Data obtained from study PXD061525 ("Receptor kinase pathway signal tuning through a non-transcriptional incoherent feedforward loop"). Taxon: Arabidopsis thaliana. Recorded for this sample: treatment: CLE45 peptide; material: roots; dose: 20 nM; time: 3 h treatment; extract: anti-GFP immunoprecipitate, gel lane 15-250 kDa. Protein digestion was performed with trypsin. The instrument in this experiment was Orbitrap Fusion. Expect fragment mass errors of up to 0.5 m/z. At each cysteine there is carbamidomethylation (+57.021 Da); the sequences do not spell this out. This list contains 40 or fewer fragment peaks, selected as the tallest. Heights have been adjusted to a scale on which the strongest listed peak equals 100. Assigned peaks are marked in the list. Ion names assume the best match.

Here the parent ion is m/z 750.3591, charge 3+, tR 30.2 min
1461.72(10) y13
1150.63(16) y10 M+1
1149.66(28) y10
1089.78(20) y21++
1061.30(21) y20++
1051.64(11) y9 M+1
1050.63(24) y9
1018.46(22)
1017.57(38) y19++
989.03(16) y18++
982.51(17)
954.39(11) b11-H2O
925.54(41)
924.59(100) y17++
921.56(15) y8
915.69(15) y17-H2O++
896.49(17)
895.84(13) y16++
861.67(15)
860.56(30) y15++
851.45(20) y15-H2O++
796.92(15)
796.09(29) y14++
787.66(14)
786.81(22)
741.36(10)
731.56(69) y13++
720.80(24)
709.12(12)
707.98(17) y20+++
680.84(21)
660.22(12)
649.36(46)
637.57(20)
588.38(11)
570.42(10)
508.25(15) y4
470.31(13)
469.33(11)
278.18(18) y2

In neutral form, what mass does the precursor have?
2248.055 Da [(m/z − 1.00728) × 3].

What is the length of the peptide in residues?
Residue count: 22.

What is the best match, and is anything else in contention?
AGSGEGAEEPSKVEGLKDTEMK
Confidence: very high